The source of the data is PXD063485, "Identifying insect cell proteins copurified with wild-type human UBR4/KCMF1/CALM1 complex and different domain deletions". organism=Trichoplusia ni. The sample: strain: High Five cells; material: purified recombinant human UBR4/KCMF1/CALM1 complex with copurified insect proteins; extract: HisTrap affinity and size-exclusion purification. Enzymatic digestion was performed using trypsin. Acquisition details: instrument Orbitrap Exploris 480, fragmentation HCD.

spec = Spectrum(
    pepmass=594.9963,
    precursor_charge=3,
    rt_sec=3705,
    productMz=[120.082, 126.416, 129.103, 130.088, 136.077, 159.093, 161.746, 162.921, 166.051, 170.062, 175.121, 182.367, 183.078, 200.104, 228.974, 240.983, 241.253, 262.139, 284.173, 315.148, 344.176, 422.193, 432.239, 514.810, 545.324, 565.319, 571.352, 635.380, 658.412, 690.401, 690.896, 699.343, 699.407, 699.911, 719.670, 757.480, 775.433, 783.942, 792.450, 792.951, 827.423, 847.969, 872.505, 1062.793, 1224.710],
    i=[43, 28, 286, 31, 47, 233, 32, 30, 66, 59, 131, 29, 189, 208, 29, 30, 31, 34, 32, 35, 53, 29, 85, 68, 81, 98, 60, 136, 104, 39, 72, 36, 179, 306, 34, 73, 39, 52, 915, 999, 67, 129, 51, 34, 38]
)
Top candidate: AQWQQLRDVLLAWR [0.99]
Mods: none; Formula: C82H127N25O20; Calculated mass: 1781.9689 Da; Precursor error: -1.0 ppm; Bond coverage: 11 of 13; From protein: Eukaryotic translation initiation factor 3 subunit M (LOC113508254, A0A7E5X1G5); Position in protein: 346-359; Protein's organism: Trichoplusia ni; Order not shown by the fragments: A1-Q2, A12-W13
Annotation:
159.093: imm(W)
175.121: y1
183.078: b2-NH3
200.104: b2
315.148: internal QW
344.176: y2-NH3
432.239: y3
514.810: y8^2+
545.324: y4
571.352: y9^2+
635.380: y10^2+
658.412: y5
690.401: y11-H2O^2+
690.896: y11-NH3^2+
699.407: y11^2+
757.480: y6
783.942: y12-NH3^2+
792.450: y12^2+
792.951: y12^2+ M+1
847.969: y13-NH3^2+
872.505: y7